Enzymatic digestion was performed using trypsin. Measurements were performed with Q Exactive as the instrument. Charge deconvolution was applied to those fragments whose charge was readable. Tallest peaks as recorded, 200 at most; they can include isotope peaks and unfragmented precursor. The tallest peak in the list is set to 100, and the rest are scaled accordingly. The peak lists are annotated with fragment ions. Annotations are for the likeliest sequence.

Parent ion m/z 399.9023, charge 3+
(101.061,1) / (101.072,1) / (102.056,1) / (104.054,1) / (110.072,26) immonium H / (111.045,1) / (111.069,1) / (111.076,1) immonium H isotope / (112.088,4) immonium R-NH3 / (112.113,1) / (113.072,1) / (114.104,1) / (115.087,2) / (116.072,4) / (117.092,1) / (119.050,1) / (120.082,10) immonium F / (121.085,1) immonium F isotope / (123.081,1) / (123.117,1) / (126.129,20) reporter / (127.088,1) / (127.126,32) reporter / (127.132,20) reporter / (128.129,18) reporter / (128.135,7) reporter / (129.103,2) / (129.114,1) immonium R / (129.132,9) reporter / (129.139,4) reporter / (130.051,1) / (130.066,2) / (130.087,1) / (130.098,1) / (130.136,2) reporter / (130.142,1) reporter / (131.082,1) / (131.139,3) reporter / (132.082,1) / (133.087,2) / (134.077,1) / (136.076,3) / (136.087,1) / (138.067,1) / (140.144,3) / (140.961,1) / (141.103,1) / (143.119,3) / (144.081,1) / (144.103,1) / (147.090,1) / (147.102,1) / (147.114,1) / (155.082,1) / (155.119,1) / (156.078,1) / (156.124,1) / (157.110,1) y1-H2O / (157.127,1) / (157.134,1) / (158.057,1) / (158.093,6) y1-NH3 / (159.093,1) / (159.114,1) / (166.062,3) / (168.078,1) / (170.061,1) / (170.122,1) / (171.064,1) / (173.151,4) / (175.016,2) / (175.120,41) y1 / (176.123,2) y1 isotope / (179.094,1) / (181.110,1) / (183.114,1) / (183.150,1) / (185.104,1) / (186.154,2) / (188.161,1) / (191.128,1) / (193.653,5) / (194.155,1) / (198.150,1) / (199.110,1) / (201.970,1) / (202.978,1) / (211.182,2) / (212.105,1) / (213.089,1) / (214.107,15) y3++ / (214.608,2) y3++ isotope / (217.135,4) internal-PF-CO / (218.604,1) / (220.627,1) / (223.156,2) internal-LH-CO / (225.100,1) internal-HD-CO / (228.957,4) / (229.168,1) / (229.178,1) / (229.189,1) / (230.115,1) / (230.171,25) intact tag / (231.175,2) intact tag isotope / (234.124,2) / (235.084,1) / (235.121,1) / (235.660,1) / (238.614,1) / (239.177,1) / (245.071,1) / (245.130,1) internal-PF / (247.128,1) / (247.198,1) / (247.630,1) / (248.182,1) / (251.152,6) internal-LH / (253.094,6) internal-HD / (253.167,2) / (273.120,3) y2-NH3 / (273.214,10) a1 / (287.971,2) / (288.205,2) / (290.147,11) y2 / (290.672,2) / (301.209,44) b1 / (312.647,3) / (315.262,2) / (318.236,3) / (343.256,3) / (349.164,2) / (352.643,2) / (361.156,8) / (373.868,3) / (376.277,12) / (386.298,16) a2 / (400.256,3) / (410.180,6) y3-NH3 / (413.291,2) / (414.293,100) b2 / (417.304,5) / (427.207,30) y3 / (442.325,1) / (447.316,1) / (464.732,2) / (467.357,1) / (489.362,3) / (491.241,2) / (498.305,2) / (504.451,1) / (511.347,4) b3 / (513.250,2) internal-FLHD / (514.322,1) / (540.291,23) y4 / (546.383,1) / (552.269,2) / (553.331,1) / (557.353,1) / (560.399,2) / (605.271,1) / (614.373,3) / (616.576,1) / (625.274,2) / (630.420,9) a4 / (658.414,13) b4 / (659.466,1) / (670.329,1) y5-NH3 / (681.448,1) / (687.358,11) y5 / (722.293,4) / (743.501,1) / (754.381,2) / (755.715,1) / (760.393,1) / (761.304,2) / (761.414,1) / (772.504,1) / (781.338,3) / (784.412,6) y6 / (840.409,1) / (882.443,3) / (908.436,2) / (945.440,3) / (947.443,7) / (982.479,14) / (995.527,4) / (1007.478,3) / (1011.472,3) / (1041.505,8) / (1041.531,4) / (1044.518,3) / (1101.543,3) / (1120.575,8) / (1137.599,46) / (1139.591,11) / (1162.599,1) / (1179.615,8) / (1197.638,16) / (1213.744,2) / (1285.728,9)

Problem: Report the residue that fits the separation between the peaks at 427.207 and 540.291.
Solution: The match is leucine or isoleucine (L/I): gap 113.084, residue mass 113.084.

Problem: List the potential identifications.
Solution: [+229.1629]-AIPFLHDR
Reliability: very high

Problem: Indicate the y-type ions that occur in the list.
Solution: y1, y2, y3, y4, y5 and y6.

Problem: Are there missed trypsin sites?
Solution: There are none.

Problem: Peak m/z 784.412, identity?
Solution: m/z 784.412 = y6; the last 6 residues (PFLHDR), charge 1+.

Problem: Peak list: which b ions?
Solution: b1, b2, b3 and b4.